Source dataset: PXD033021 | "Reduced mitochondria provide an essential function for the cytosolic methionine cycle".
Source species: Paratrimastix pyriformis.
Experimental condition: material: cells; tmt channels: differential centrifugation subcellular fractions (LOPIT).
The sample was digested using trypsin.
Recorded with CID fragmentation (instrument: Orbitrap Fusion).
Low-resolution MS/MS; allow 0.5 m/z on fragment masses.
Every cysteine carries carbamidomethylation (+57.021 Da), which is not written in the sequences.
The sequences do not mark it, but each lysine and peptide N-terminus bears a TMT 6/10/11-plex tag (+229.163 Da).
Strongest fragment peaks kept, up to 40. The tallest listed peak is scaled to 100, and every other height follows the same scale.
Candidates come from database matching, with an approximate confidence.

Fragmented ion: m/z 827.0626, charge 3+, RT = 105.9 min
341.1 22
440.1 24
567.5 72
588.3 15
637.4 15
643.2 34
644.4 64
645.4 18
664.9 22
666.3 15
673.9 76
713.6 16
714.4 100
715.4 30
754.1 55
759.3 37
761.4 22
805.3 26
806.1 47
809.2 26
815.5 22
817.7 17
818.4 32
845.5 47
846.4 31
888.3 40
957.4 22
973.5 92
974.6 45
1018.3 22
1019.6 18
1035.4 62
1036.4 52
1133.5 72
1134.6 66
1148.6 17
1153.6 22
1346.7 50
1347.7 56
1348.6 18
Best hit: VGAGEAMQCPTLFEN(deam)GFGAHR - 0.85
Calculated mass: 2478.1623 Da; Precursor error: +1.5 ppm; Explained intensity: 65%; Backbone bonds with an ion: 11 of 20; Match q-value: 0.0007; Protein match: Trehalase (PAPYR_6111, A0ABQ8UFV5); Position in protein: 844-864
Fragment annotation:
440.1 → y4
644.4 → y6 +GF
759.3 → y7 +N(deam)
888.3 → y8 +E
1035.4 → y9 +F
1148.6 → y10 +L
1346.7 → y12 +PT
673.9 → y12^2
754.1 → y13^2 +C
817.7 → y14^2 +Q
643.2 → b5
714.4 → b6 +A
845.5 → b7 +M
973.5 → b8 +Q
1133.5 → b9 +C
666.3 → b11^2 +PT
1018.3 → y9-NH3
664.9 → y12-H2O^2
809.2 → y14-H2O^2 or y14-NH3^2
645.4 → y6 isotope
715.4 → b6 isotope
846.4 → b7 isotope
974.6 → b8 isotope